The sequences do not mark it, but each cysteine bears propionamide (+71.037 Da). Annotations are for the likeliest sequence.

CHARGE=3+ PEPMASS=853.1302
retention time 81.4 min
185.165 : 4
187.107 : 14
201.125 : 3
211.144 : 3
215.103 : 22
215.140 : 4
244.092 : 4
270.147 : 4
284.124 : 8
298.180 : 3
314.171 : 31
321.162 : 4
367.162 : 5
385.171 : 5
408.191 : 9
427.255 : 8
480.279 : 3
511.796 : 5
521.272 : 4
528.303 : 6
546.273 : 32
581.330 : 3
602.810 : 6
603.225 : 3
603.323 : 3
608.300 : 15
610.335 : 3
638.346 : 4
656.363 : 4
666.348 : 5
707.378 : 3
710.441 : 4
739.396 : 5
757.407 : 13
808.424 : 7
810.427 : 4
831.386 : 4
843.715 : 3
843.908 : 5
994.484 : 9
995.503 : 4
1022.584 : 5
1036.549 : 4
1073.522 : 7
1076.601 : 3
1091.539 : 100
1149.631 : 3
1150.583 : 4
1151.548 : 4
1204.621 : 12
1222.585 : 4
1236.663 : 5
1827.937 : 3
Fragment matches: {"y2 +CK": 321.16, "y3 +S": 408.19, "y4 +I": 521.27, "y5 +S": 608.30, "y6 +V": 707.38, "y7 +T": 808.42, "y9 +GE": 994.48, "y10 +P": 1091.54, "y10++": 546.27, "y11 +I": 1204.62, "y11++": 602.81, "b2 +DV": 215.10, "b3 +V": 314.17, "b4 +L": 427.26, "b5 +T": 528.30, "b6 +Q": 656.36, "b7 +T": 757.41, "y10-H2O": 1073.52, "b6-H2O": 638.35, "b7-H2O": 739.40, "a2": 187.11, "internal LS": 201.13, "internal PL": 211.14, "internal LT": 215.14, "internal PGE": 284.12, "internal PGET": 385.17}
Peptide candidates:
1. DVVLTQTPLSLSVIPGETVSISCK	0.99
Calculated monoisotopic mass: 2556.3721 Da; Precursor error: -1.3 ppm; Share of listed intensity explained: 77%; Cleavages seen: 15 of 23; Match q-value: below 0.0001; Observed mass: 2556.369 Da; Residues the ladder does not order: D1-V2, P8-V13, G16-E17, C23-K24

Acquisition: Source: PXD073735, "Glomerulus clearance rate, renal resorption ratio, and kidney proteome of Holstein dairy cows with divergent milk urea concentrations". The sample analysed here came from Bos taurus. Sample conditions: strain: German Holstein; material: kidney cortex and medulla; medium: total mixed ration, 15% crude protein. Proteolysis was carried out with trypsin. Instrument of acquisition: Q Exactive HF.